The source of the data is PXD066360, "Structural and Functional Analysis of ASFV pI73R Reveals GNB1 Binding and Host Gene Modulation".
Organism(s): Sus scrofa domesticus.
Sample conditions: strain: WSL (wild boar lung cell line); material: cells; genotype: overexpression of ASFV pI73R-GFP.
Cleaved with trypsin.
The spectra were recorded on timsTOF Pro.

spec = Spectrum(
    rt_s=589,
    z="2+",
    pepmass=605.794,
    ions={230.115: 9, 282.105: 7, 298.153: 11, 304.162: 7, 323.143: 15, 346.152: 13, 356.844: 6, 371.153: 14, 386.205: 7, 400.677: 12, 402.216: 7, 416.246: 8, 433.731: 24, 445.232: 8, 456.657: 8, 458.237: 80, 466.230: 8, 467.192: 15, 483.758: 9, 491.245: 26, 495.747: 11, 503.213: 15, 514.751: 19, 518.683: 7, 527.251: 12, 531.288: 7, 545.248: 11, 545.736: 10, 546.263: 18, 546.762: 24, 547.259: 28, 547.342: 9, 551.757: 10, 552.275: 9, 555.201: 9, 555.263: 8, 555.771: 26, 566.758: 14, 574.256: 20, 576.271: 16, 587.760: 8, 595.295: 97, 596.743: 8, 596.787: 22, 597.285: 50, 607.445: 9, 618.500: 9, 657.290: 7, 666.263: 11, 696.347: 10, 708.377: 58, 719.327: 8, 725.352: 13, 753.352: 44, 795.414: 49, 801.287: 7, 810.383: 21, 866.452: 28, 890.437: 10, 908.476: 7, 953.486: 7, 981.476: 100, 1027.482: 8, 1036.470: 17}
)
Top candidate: TQDASLHGPER, 99%
Mods: none | Calculated mass: 1209.5738 Da | Share of listed intensity explained: 62% | Precursor neutral mass: 1209.573 Da | Order not shown by the fragments: none
Marked peaks: 304.162 [y2] | 458.237 [y4] | 595.295 [y5] | 298.153 [y5(2+)] | 708.377 [y6] | 795.414 [y7] | 866.452 [y8] | 433.731 [y8(2+)] | 981.476 [y9] | 491.245 [y9(2+)] | 555.263 [y10(2+)] | 230.115 [b2] | 503.213 [b5] | 753.352 [b7] | 810.383 [b8] | 1036.470 [b10] | 546.263 [y10-H2O(2+)] | 546.762 [y10-NH3(2+)] | 596.787 [p-H2O(2+)] | 597.285 [p-NH3(2+)] | 547.259 [y10-NH3(2+)+i]